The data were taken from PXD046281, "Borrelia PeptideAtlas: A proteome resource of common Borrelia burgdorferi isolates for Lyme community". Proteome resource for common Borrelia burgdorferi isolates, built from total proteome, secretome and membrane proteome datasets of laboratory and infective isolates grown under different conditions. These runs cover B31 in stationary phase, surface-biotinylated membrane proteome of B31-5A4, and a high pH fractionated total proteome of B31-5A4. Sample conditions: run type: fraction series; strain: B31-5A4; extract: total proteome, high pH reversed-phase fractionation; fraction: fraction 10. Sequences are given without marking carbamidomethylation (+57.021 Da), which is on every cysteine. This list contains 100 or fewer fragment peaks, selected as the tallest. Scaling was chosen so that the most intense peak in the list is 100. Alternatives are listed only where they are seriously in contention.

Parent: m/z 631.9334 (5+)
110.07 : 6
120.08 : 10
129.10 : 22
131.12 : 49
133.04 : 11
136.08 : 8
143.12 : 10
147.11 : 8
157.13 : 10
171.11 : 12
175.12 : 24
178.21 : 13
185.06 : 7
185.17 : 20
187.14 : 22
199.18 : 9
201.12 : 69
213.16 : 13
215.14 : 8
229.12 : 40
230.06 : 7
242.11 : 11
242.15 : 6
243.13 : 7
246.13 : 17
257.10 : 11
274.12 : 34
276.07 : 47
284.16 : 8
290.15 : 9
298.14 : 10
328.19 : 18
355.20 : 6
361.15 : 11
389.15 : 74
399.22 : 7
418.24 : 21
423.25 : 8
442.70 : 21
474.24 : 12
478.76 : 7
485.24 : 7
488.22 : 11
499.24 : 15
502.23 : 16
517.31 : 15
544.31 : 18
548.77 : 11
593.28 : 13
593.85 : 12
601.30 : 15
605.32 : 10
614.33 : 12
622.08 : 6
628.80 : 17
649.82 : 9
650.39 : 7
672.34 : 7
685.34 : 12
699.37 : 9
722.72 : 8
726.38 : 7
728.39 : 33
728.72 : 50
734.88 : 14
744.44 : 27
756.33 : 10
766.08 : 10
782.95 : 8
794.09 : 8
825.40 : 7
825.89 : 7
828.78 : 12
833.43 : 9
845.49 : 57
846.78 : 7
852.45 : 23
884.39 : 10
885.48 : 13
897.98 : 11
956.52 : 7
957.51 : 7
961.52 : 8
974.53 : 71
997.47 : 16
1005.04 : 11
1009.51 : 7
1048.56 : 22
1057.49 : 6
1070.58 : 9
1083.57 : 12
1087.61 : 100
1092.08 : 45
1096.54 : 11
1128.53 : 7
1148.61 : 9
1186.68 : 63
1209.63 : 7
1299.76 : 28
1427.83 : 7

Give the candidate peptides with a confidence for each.
LCDIVASTISSSKNDHQIVLETLNVKDR
Conf.: secure

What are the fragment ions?
  1087.61 y9
  389.15 b3
  974.53 y8
  201.12 int. IS
  1186.68 y10
  845.49 y7
  728.72 y19³⁺+i
  276.07 int. CD
  1092.08 y19²⁺
  229.12 int. DI
  274.12 b2
  728.39 y19³⁺
  1299.76 y11
  744.44 y6
  175.12 y1
  852.45 y23³⁺
  1048.56 y18²⁺
  187.14 int. TI-CO
  418.24 y3
  185.17 int. IV-CO
  328.19 int. DIV
  544.31 y9²⁺
  246.13 a2
  502.23 b4
  517.31 y4
  601.30 b5
  213.16 int. IV
  885.48 y24³⁺
  593.85 y10²⁺
  1083.57 y19-NH3²⁺
  171.11 int. VA
  828.78 y22³⁺
  474.24 a4
  614.33 y5-NH3
  488.22 int. CDIV
  361.15 a3
  1005.04 y17²⁺
  133.04 immonium C(cam)
  143.12 int. VA-CO
  766.08 y20³⁺
  1070.58 y9-NH3
  290.15 y2
  1148.61 y20²⁺
  961.52 y16²⁺
  423.25 y7²⁺
  215.14 int. TI
  782.95 y13²⁺
  956.52 y8-H2O
  672.34 b6
  650.39 y11²⁺
  1427.83 y12
  478.76 y8-H2O²⁺
  957.51 y8-NH3
  399.22 int. DIVA
  243.13 int. LE
  110.07 immonium H
  242.15 int. QI

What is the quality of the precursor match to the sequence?
That is an error of +0.4 ppm, since the calculated m/z is 631.9331.